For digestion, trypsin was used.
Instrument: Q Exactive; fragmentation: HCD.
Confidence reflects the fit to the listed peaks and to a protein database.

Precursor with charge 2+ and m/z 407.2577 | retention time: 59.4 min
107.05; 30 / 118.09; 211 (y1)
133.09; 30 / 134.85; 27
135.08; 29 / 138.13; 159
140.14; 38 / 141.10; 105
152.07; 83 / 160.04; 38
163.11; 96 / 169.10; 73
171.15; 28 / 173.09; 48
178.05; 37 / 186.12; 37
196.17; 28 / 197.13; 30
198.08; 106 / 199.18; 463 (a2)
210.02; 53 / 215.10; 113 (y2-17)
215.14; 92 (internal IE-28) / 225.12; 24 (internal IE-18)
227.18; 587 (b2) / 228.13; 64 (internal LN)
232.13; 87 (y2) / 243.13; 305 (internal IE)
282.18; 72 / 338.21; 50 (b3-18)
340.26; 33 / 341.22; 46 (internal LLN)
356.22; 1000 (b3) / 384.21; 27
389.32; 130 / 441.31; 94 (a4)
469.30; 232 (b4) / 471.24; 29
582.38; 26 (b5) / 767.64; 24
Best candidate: IIELLNV (probable)
Mods: none | Elemental formula: C38H68N8O11 | Theoretical neutral mass: 812.5008 Da | Precursor error: +0.1 ppm | Cleavages seen: 5 of 6 | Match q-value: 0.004 | From protein: Signal transducer and activator of transcription 1-alpha/beta (STAT1, P42224) | Organism: Homo sapiens | Termini: one end was not made by the enzyme | Order not fixed by the main ion series: none